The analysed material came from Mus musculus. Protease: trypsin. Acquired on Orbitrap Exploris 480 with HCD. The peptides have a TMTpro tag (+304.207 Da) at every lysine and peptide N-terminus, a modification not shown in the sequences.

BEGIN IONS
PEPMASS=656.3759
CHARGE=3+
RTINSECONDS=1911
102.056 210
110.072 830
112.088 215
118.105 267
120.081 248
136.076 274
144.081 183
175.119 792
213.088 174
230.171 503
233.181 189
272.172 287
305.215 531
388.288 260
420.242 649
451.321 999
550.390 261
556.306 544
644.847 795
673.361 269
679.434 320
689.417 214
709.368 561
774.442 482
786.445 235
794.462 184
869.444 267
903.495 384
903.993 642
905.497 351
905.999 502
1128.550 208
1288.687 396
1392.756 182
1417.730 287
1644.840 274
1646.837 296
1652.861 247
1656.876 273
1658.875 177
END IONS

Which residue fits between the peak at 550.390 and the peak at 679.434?
gap=129.044; residue=glutamate (E); residue mass=129.043

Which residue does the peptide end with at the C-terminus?
Lysine [K].

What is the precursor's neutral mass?
1966.106 Da, found by subtracting 1.00728 from the m/z and multiplying the difference by 3.

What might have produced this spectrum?
DNRIEQLDEVK (prob. 0.99)

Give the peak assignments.
imm. E 102.056
imm. R-NH3 112.088
tag ion 305.215
b_1 420.242
y_1 451.321
y_2 550.390
b_8 2+ 644.847
b_3-NH3 673.361
y_3 679.434
b_9 2+ 709.368
y_10 2+ 774.442
b_4-NH3 786.445
y_4 794.462
b_8 1288.687
b_9 1417.730

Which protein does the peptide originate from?
Nischarin (Nisch, Q80TM9), residues 388 to 398.

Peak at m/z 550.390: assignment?
The ion at m/z 550.390 is y_2, corresponding to the last 2 residues (VK), charge 1+.

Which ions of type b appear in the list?
b1, b8 and b9.

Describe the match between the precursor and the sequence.
The deviation from the calculated m/z of 656.3733 is +4.0 ppm.